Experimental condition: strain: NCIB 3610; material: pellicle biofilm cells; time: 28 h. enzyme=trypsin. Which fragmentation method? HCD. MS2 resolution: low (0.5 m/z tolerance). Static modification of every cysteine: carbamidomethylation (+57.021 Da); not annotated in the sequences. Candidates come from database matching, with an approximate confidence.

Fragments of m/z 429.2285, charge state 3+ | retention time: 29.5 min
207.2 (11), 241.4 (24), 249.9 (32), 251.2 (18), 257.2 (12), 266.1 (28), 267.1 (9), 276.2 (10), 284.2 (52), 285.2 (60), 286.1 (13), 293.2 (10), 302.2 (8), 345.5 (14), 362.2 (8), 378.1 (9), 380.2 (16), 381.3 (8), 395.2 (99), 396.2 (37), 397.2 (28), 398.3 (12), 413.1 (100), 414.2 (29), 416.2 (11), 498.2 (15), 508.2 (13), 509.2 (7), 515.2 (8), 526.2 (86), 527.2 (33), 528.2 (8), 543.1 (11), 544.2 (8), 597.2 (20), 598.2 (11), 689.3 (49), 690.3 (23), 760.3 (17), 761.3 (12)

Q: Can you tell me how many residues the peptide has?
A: The peptide has 10 residues.

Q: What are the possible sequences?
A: HFQIAYEIHK
Posterior probability: 99%

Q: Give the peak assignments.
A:
b3^2+	207.2
a2	257.2
y2-H2O	266.1
y2	284.2
b2	285.2
y5^2+	345.5
y3-NH3	380.2
b3-H2O	395.2
b3-H2O isotope	396.2
y3	397.2
b3	413.1
b3 isotope	414.2
a4	498.2
b4-H2O or y4-H2O	508.2
y4 or b4	526.2
b5	597.2
y5	689.3
y5 isotope	690.3
y6 or b6	760.3

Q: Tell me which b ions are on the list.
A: b2, b3 and b5.

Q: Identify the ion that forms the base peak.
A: The m/z 413.1 peak is b3, meaning the first 3 residues (HFQ), charge 1+.

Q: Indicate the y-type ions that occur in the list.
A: y2, y3 and y5.

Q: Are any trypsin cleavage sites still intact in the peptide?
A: No site was missed.